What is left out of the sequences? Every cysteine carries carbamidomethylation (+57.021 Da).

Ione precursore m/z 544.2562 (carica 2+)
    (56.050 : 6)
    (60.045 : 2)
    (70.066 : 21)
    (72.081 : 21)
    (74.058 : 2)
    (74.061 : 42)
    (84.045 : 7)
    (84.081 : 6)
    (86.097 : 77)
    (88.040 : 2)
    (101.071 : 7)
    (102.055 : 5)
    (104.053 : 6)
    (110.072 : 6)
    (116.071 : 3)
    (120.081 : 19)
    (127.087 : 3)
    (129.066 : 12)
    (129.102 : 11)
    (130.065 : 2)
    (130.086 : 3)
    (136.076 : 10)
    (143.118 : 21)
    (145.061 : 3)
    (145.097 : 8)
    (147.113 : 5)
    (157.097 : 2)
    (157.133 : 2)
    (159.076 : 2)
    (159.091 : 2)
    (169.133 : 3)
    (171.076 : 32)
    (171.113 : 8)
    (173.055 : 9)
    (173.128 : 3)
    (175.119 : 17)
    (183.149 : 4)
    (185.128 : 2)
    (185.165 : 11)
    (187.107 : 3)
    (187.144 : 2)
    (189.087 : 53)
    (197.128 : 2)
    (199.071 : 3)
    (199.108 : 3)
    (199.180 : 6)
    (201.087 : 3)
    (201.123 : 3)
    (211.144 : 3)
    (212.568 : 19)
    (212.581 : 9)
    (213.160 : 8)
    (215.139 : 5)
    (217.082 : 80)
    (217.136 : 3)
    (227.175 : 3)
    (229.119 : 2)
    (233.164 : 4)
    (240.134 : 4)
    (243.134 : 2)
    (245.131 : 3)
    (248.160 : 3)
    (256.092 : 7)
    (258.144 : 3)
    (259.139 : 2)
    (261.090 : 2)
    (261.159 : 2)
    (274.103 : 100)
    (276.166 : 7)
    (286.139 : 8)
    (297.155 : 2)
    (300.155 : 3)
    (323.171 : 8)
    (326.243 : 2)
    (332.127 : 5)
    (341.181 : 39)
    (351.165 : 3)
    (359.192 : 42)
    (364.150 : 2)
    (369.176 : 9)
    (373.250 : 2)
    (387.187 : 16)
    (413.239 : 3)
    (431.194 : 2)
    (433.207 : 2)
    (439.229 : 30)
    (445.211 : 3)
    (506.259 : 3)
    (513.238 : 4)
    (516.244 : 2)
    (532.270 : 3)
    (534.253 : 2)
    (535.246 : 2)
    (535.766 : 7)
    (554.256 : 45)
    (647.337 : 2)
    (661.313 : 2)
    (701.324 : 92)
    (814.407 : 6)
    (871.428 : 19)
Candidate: TDGLFDYTR
Estimated confidence: firm, 99%
Molecular formula: C48H70N12O17
Theoretical neutral mass: 1086.4982 Da
Precursor error: -0.3 ppm
Bond coverage: 7 of 8
Source protein: mitochondrial processing peptidase (CNAG_03507, J9VYC1)
Protein's organism: Cryptococcus neoformans
Precursor neutral mass: 1086.498 Da
Fragment ions:
* 175.119 = y1 +R
* 276.166 = y2 +T
* 439.229 = y3 +Y
* 554.256 = y4 +D
* 701.324 = y5 +F
* 351.165 = y5²⁺
* 814.407 = y6 +L
* 871.428 = y7 +G
* 217.082 = b2 +TD
* 274.103 = b3 +G
* 387.187 = b4 +L
* 534.253 = b5 +F
* 259.139 = y2-NH3
* 199.071 = b2-H2O
* 256.092 = b3-H2O
* 369.176 = b4-H2O
* 516.244 = b5-H2O
* 74.061 = a1
* 189.087 = a2
* 359.192 = a4
* 506.259 = a5
* 535.246 = parent-H2O²⁺
* 143.118 = int. GL-CO
* 145.061 = int. DG-CO
* 171.113 = int. GL
* 173.055 = int. DG
* 233.164 = int. LF-CO
* 261.159 = int. LF
* 286.139 = int. DGL
* 433.207 = int. DGLF
* 86.097 = L/I immonium
* 88.040 = D immonium
* 120.081 = F immonium
* 136.076 = Y immonium

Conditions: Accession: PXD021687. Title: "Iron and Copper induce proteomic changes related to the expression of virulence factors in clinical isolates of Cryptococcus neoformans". The analysed material came from Cryptococcus neoformans VNI. The study asks how combined iron and copper exposure changes the cytoplasmic proteome of two clinical isolates of Cryptococcus neoformans var. grubii VNI with high and low pathogenicity. Each isolate was grown in minimal medium with or without 50 µM iron plus 500 µM copper, in four biological replicates, and the conditions were compared by label-free quantitative proteomics. Recorded for this sample: strain: clinical isolate 2807 (VNI); material: cytoplasmic protein extract of yeast cells; medium: minimal medium. Enzymatic digestion was performed using trypsin. Instrument for these spectra: Q Exactive HF.